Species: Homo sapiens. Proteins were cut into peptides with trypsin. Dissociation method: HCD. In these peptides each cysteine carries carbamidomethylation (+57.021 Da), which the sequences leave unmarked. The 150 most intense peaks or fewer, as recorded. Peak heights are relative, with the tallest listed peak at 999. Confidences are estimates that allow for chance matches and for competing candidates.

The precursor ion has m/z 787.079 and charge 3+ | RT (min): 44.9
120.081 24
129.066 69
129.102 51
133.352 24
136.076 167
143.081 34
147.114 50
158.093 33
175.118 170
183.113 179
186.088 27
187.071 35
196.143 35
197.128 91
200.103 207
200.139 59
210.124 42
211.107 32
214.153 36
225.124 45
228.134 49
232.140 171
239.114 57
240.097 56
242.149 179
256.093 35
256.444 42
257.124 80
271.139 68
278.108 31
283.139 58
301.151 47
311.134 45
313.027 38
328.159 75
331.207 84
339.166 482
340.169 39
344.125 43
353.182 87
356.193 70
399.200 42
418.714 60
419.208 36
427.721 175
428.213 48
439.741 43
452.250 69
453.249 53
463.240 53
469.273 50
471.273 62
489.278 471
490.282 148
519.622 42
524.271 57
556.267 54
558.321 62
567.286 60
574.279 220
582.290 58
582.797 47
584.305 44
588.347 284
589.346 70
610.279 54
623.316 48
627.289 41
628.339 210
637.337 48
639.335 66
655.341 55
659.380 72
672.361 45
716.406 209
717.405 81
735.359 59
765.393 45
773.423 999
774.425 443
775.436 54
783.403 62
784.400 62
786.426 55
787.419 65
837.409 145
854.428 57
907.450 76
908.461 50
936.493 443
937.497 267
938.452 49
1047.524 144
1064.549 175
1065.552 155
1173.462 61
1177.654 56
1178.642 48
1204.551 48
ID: QVQLDAQAAQQLQYGGAVGTVGR via the M+1 peak (confidence 90%)
Modifications: none | Calculated mass: 2357.2088 Da | Explained intensity: 72% | Species: Homo sapiens | Precursor neutral mass: 2358.215 Da (M+1 peak) | Residues whose order the peaks leave open: Q1-V2, A9-Q11, G19-T20
Annotated peaks:
773.423  y9
339.166  b3-17
489.278  y5
774.425  y9 isotope
936.493  y10
588.347  y6
937.497  y10 isotope
716.406  y8
200.103  int. AQ
242.149  int. QL
1064.549  y11
232.140  y2
175.118  y1
136.076  Y immonium
1065.552  y11 isotope
490.282  y5 isotope
837.409  b8-17
1047.524  y11-17
331.207  y3
717.405  y8 isotope
257.124  int. QQ
907.450  b9-18
328.159  int. AQQ
659.380  y7
356.193  b3
589.346  y6 isotope
129.066  int. GA
452.250  b4-17
271.139  int. AQA
784.400  b7 isotope
783.403  b7
471.273  y5-18
567.286  b5-17
200.139  a2
524.271  y11-17^2
854.428  b8
1177.654  y12
655.341  b6
469.273  b4
908.461  b9-18 isotope
228.134  b2
428.213  int. QLDA
637.337  b6-18
765.393  b7-18
584.305  b5
210.124  b2-18
399.200  int. QAAQ
340.169  b3-17 isotope
214.153  int. QL-28
187.071  int. DA
143.081  int. AA
158.093  y1-17
211.107  b2-17
186.088  int. GGA